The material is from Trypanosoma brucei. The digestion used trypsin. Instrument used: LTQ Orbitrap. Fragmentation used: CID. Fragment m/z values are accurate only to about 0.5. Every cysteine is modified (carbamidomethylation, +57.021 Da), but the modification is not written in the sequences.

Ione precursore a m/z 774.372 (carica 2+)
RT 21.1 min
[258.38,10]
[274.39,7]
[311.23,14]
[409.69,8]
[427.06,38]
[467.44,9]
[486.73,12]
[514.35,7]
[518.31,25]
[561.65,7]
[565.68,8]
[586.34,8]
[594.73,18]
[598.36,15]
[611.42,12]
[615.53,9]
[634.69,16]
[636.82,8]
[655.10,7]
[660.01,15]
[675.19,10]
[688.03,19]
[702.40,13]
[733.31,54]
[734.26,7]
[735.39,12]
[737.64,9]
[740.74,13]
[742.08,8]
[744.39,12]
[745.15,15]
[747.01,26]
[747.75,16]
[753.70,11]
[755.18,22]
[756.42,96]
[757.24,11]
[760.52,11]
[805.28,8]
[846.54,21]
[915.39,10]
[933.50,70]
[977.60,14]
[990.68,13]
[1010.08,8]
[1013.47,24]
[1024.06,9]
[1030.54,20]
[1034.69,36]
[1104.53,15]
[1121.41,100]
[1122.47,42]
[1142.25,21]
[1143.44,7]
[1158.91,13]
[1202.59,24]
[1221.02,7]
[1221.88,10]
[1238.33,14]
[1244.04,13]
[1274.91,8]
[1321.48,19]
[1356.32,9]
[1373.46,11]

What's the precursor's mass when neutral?
1546.729 Da. Working: subtract the proton mass 1.00728 from the m/z, then multiply by 2.

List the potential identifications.
ANAAVSTSNDVEDVR
ID confidence: firm

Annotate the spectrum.
- 1121.41: y10+
- 933.50: y8+
- 1122.47: y10+ 13C
- 427.06: b5+
- 1034.69: y9+
- 518.31: y4+
- 1013.47: b11-NH3+
- 1202.59: y11-H2O+
- 846.54: y7+
- 1030.54: b11+
- 598.36: b7-NH3+
- 1104.53: y10-NH3+
- 311.23: b4-NH3+
- 702.40: b8+
- 915.39: y8-H2O+
- 467.44: y8++
- 615.53: b7+
- 274.39: y2+
- 514.35: b6+
- 561.65: y10++

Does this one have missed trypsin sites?
None were missed.

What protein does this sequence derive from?
SAM domain-containing protein (Tb03.27C5.750, Q57ZJ9), residues 948 to 962.

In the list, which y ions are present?
y2, y4, y7, y8, y9 and y10.

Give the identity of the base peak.
Ion y10+ is the peak at m/z 1121.41: the last 10 residues (STSNDVEDVR), charge 1+.